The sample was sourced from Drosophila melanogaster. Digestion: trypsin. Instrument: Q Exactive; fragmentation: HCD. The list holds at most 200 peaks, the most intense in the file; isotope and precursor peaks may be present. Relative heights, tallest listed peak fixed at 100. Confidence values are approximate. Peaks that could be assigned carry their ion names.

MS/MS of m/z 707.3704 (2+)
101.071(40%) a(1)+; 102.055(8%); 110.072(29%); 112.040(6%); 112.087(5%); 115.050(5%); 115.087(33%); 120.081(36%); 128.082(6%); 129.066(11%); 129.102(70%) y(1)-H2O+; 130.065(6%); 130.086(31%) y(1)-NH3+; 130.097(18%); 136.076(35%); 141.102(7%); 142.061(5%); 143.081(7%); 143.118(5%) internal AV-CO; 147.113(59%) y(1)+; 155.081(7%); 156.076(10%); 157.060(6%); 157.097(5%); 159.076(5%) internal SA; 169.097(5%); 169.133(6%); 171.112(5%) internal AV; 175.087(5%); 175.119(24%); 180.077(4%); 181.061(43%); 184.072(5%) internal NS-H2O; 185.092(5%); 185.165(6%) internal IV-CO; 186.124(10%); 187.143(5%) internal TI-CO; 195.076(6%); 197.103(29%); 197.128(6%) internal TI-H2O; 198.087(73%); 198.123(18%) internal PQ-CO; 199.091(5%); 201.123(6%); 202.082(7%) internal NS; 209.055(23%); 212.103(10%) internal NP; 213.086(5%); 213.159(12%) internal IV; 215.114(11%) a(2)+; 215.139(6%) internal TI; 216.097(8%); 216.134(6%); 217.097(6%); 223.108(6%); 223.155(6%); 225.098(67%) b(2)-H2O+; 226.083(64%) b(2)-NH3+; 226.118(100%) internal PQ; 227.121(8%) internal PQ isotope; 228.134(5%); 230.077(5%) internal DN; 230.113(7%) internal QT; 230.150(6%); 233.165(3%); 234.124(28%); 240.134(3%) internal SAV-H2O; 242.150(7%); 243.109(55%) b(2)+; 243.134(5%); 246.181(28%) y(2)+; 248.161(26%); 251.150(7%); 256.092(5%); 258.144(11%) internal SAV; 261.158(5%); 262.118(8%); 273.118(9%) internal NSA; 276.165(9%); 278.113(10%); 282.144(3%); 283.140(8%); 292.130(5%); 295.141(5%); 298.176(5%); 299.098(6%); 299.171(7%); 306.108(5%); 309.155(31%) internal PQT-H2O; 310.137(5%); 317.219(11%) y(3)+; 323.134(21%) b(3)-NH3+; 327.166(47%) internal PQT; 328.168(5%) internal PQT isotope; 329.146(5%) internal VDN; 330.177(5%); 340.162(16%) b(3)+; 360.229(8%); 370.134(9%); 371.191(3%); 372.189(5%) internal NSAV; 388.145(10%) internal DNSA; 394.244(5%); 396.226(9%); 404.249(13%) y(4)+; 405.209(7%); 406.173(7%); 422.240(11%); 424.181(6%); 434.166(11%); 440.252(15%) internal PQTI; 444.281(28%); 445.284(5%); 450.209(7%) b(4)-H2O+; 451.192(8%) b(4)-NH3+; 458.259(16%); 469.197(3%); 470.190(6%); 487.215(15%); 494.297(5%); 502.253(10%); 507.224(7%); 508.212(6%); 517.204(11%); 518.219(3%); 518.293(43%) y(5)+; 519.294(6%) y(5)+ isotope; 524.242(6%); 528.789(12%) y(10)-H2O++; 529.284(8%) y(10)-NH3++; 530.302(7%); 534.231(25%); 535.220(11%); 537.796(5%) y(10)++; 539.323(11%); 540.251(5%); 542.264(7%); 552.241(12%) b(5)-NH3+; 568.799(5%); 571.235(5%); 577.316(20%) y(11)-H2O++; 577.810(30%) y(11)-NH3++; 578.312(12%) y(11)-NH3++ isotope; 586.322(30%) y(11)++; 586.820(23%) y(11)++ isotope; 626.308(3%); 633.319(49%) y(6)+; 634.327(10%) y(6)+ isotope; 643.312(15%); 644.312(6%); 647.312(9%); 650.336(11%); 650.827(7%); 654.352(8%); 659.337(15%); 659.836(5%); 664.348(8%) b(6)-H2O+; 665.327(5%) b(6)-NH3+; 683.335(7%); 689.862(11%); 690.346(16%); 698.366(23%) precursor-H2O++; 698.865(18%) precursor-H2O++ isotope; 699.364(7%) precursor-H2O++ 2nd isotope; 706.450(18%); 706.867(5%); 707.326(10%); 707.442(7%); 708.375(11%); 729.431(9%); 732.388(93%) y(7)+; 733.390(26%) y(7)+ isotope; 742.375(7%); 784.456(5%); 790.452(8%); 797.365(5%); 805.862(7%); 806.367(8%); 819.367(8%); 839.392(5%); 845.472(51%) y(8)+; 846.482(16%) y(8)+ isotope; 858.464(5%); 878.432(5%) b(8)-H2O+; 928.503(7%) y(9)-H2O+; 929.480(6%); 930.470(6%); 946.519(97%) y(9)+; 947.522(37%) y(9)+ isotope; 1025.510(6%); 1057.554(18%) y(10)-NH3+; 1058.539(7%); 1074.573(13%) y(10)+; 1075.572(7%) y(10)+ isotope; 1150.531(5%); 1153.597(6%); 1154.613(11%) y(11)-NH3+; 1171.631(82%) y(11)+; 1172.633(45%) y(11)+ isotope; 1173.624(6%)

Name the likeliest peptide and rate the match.
QNPQTIVDNSAVK 99%

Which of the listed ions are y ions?
y1, y2, y3, y4, y5, y6, y7, y8, y9, y10 and y11.

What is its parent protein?
Probable ATP-dependent RNA helicase kurz (kz, O46072), residues 12 to 24.